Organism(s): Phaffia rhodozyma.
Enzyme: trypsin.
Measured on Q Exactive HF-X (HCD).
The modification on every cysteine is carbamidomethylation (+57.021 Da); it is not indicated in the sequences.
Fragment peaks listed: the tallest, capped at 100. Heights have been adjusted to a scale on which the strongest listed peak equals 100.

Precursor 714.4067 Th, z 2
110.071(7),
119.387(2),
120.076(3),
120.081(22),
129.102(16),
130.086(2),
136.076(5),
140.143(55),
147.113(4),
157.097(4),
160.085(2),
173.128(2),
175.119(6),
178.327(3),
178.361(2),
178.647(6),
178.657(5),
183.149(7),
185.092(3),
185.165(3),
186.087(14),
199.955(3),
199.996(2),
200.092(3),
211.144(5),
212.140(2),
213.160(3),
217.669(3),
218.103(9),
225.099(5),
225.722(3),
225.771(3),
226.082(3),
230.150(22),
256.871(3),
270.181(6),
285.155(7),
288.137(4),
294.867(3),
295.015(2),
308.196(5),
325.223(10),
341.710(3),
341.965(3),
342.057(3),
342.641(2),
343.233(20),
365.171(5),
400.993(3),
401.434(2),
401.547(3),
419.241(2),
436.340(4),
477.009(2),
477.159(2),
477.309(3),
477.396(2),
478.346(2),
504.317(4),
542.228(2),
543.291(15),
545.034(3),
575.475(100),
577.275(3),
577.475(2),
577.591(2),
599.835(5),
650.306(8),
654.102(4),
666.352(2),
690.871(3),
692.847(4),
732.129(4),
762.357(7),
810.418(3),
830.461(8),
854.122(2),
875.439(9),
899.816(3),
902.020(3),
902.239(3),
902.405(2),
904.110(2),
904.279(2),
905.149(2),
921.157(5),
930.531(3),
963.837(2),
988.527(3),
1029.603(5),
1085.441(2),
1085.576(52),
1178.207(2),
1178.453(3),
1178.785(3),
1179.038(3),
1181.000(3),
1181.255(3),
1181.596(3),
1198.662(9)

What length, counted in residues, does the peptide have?
12 amino acid residues.

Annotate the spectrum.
[(175.119, "y1"), (212.140, "b2-H2O"), (230.150, "b2"), (325.223, "b3-H2O"), (343.233, "b3"), (419.241, "y3"), (543.291, "y9^2"), (599.835, "y10^2"), (762.357, "y6"), (875.439, "y7"), (988.527, "y8"), (1085.576, "y9"), (1198.662, "y10")]

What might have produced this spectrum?
TKLPILNNDMIR - almost certain, 99%

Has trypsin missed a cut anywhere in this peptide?
1 (after K2).

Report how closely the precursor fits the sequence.
Referenced to the computed m/z of 714.4056, the error is +1.6 ppm.

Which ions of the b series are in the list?
b2 and b3.